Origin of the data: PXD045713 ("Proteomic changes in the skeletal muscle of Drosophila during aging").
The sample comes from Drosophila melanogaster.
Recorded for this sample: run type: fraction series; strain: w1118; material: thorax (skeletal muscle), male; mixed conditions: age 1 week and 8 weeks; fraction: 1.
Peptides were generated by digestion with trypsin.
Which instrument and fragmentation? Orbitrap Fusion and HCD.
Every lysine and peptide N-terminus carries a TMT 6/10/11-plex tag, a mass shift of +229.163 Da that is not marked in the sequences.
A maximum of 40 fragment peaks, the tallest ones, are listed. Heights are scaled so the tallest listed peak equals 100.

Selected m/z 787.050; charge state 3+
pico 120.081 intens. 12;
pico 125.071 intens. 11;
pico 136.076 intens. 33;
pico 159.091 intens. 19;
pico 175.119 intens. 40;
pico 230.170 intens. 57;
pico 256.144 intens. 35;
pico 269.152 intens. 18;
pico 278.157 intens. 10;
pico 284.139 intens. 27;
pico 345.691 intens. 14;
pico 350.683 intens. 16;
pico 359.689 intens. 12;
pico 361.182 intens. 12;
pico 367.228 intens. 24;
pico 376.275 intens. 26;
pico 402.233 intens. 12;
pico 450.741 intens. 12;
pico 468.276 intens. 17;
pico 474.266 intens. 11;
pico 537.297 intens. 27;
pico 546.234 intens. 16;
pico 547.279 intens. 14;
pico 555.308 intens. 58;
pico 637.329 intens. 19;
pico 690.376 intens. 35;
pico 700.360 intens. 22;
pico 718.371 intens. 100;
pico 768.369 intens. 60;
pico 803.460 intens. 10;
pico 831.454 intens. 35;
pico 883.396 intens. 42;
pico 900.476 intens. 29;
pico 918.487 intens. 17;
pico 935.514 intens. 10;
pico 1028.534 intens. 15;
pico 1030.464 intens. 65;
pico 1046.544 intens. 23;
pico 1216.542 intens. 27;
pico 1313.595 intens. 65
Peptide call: HTSYISQPWFDMYLADR (confident, 99%)
Modified residues: only the fixed ones
Share of listed intensity explained: 92%
Cleavages seen: 15 of 16
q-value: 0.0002
Protein: SD01848p (CPT2, Q8MQY1)
Position in protein: 133-149
Organism: Drosophila melanogaster
Observed mass: 2358.128 Da
Stretches of unproven order: A15-D16
Interpreted peaks:
  718.371 b4
  1313.595 y10
  1030.464 y8
  768.369 y6
  555.308 b3
  230.170 tag ion
  883.396 y7
  175.119 y1
  256.144 internal-PW-CO
  690.376 a4
  831.454 b5
  136.076 immonium Y
  900.476 b6-H2O
  284.139 internal-PW
  537.297 b3-H2O
  1216.542 y9
  367.228 b1
  1046.544 b7
  700.360 b4-H2O
  637.329 y5
  159.091 immonium W
  269.152 b3-H2O++
  918.487 b6
  468.276 b2
  350.683 b4-H2O++
  546.234 internal-PWFD
  1028.534 b7-H2O
  450.741 b6-H2O++
  361.182 y3
  120.081 immonium F
  359.689 b4++
  474.266 y4
  803.460 a5
  278.157 b3++